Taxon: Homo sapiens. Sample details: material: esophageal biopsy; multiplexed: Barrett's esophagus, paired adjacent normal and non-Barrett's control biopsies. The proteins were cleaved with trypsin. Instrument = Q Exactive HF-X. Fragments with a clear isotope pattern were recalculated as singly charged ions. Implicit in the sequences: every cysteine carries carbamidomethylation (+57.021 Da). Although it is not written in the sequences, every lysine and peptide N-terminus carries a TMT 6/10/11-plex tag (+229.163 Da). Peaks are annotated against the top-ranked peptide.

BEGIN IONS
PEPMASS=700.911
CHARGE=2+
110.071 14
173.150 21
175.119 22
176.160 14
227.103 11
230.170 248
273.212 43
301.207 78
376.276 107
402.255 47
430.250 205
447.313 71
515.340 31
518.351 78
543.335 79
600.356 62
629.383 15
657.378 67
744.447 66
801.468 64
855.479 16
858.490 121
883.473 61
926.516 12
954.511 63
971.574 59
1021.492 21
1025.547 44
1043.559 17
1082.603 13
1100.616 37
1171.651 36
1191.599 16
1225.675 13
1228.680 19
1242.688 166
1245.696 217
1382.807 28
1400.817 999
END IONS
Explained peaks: precursor 1400.82 | tag ion 230.17 | b2 430.25 | y7 858.49 | y1 376.28 | b3 543.34 | y3 518.35 | b1 301.21 | y2 447.31 | b5 657.38 | y5 744.45 | y6 801.47 | b8 954.51 | b4 600.36 | b7 883.47 | y8 971.57 | a2 402.26 | b9 1025.55 | a1 273.21 | y9 1100.62 | a3 515.34 | a7 855.48 | y4-H2O 629.38 | y9-H2O 1082.60 | a8 926.52 | internal PE 227.10
Sequence: AQ[+0.9840]LGGPEAAK
Estimated probability: 99%
Modifications: deamidation on Q2 | Share of listed intensity explained: 82% | Cleavages seen: 8 of 9 | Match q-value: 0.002 | Protein match: Heat shock protein beta-1 (HSPB1, P04792) | Precursor neutral mass: 1399.807 Da | Stretches of unproven order: P6-E7